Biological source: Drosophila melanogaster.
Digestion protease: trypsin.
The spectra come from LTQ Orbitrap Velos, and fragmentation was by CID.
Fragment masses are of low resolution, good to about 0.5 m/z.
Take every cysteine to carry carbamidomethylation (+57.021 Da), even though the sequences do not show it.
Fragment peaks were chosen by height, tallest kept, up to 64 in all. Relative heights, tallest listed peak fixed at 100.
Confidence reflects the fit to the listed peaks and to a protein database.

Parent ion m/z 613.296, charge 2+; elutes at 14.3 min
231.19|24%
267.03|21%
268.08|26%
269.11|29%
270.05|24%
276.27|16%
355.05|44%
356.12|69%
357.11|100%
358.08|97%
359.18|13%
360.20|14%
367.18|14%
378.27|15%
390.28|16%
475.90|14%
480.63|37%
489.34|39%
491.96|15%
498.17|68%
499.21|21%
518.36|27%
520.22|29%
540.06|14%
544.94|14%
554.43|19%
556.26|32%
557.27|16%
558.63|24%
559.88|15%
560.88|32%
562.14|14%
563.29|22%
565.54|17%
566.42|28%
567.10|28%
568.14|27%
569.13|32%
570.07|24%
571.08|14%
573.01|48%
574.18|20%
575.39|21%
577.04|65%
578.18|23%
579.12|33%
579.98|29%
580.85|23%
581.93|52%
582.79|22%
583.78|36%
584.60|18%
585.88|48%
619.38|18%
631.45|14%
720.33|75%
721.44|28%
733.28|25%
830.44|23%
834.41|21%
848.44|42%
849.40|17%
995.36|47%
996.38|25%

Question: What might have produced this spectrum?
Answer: TEFQTTQQSR (confidence 0.99)

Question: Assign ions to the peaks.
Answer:
720.33 y6
498.17 y8++
995.36 y8
848.44 y7
721.44 y6 M+1
518.36 y4
996.38 y8 M+1
231.19 b2
830.44 y7-H2O
619.38 y5
849.40 y7 M+1
390.28 y3
378.27 b3
360.20 b3-H2O

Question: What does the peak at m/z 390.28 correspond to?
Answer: m/z 390.28 = y3; the last 3 residues (QSR), charge 1+.

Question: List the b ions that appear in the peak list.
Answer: b2 and b3.

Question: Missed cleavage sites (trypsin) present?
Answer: Count: 0.